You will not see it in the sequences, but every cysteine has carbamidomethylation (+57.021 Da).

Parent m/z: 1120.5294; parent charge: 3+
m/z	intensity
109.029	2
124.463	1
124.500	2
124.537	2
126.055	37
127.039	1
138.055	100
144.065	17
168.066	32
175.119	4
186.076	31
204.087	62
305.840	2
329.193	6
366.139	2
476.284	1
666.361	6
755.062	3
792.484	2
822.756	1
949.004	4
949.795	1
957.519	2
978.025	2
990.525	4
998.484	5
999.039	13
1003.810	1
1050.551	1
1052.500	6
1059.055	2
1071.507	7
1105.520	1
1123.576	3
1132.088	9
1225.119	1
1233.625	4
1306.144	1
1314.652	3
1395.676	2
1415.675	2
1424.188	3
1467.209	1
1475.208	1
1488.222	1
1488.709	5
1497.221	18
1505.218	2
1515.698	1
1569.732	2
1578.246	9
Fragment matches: 175.12 y1; 476.28 y4; 329.19 b3; 792.48 b7; 1105.52 y9-NH3; 138.06 HexNAc fragment oxonium; 144.07 HexNAc fragment oxonium; 168.07 HexNAc-2H2O oxonium; 186.08 HexNAc-H2O oxonium; 204.09 HexNAc oxonium; 366.14 HexHexNAc oxonium; 755.06 Y1+Fuc^3+; 822.76 Y2+Fuc^3+; 957.52 Y0^2+; 1059.06 Y1^2+; 1132.09 Y1+Fuc^2+; 1233.63 Y2+Fuc^2+
Peptide matches: {"TARPPLREQQFN[+1444.5339]STIR at M+1": 0.90}
Explained intensity: 65% | Cleavages seen: 4 of 15 | Precursor neutral mass: 3358.566 Da (M+1 peak) | Residues the ladder does not order: T1-R3, P4-R7, E8-N12, S13-I15

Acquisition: The sample under study is from Homo sapiens. Stool supernatant co-immunoprecipitation with S100A8 or S100A9 antibodies on magnetic beads, formic acid elution, trypsin digestion with DTT/iodoacetamide; some samples spiked with heavy peptides; LC-MS/MS on Orbitrap Eclipse. Proteins were digested with trypsin. Acquisition details: instrument Orbitrap Eclipse, fragmentation HCD.